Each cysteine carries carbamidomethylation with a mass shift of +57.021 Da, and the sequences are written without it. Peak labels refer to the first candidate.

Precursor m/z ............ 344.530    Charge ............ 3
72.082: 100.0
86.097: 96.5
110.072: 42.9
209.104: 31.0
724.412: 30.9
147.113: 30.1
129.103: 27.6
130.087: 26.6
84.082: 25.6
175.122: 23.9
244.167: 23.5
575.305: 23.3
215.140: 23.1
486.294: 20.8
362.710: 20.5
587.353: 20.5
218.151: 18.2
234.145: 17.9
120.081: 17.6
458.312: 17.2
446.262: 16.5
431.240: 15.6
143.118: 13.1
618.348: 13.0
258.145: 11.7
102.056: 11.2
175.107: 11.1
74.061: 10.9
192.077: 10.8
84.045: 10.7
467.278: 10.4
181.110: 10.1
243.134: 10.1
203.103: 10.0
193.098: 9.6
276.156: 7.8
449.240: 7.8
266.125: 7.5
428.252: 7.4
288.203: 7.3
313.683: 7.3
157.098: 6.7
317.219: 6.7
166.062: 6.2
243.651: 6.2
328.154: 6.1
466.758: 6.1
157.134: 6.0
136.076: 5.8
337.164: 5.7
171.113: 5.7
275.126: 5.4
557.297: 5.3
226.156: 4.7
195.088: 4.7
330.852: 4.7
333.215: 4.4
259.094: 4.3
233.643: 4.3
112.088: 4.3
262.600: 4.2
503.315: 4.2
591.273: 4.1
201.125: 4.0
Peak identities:
- 288.20: y2 +IR
- 458.31: y4 +GL
- 587.35: y5 +E
- 724.41: y6 +H
- 362.71: y6^2
- 431.24: y7^2 +H
- 466.76: y8^2 +A
- 171.11: b2 +VA
- 143.12: a2
- 72.08: imm(V)
- 84.05: imm(E-H2O)
- 86.10: imm(L/I)
- 102.06: imm(E)
- 110.07: imm(H)
- 112.09: imm(R-NH3)
Shortlist:
1. VAHHEGLIR [firm, 99%]
Mods: none
Formula: C45H74N16O12
Explained intensity: 41%
Bond coverage: 6 of 8
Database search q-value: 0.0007
Precursor neutral mass: 1030.568 Da
Order not shown by the fragments: G6-L7, I8-R9

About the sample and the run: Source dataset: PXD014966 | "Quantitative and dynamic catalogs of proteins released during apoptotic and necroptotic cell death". Species sampled: Homo sapiens. Recorded for this sample: time: 7 h; method: label-free. Proteolysis was carried out with trypsin. Method used for fragmentation: HCD.